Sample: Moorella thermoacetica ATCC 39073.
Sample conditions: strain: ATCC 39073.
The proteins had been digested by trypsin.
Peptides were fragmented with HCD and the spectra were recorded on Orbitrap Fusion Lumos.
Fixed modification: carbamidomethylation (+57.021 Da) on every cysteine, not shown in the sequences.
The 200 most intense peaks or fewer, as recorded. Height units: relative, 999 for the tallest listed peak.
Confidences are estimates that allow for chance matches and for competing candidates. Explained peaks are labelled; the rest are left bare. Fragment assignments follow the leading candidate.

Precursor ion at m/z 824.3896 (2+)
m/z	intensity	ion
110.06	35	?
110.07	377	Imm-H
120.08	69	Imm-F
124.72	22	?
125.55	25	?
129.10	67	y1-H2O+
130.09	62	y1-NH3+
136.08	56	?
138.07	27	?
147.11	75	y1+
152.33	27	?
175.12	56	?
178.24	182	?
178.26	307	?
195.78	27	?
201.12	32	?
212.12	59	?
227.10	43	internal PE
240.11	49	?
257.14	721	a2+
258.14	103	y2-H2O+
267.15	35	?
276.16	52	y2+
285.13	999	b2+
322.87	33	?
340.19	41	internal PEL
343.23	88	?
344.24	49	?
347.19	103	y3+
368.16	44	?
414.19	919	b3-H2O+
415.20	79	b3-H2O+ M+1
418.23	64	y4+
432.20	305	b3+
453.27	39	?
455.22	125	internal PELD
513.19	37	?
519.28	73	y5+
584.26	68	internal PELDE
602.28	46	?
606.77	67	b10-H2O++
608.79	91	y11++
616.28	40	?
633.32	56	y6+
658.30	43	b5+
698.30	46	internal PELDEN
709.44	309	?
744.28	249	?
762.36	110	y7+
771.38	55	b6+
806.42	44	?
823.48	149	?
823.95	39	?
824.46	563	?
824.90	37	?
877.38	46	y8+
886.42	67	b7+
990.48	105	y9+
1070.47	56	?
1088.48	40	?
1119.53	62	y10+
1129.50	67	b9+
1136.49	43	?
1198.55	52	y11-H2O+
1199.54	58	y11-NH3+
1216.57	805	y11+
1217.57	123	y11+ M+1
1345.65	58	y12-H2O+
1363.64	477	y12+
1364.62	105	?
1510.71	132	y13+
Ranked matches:
* HFFPELDENTAAEK 99%
PTMs: none | Formula: C74H106N18O25 | Precursor mass error: +4.2 ppm | Backbone bonds with an ion: 13 of 13 | Measured neutral mass: 1646.765 Da